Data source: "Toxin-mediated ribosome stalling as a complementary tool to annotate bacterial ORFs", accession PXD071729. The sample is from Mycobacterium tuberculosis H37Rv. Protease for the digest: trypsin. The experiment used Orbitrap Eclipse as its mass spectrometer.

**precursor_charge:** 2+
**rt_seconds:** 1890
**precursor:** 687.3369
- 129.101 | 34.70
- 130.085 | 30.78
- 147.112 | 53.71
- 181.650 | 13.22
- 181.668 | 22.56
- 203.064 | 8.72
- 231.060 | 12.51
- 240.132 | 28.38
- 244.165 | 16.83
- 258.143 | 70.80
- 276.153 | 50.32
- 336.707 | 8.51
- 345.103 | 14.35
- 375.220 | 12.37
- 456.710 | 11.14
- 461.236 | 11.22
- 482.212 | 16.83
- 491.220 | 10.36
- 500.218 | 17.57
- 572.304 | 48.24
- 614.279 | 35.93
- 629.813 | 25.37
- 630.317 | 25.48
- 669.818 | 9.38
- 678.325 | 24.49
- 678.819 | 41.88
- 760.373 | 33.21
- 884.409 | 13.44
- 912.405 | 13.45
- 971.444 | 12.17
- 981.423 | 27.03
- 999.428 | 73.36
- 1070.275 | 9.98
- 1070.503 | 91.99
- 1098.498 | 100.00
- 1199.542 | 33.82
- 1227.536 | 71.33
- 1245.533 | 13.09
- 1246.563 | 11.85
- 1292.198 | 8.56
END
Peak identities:
129.101,y1-H2O
130.085,y1-NH3
147.112,y1
203.064,a2
231.060,b2
258.143,y2-H2O
276.153,y2
345.103,b3
375.220,y3
456.710,b8²⁺
491.220,b9-H2O²⁺
500.218,b9²⁺
572.304,y10²⁺
614.279,b5
629.813,y11²⁺
630.317,y11²⁺ iso1
678.325,p-H2O²⁺
678.819,p-NH3²⁺
760.373,y7
884.409,a8
912.405,b8
971.444,a9
981.423,b9-H2O
999.428,b9
1098.498,b10
1227.536,b11
Peptide call: DDNLRPNSSVEK (confidence 99%)
Modifications: none
Backbone bonds with an ion: 8 of 11
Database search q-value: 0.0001
Precursor neutral mass: 1372.659 Da
Residues the ladder does not order: L4-R5, P6-S8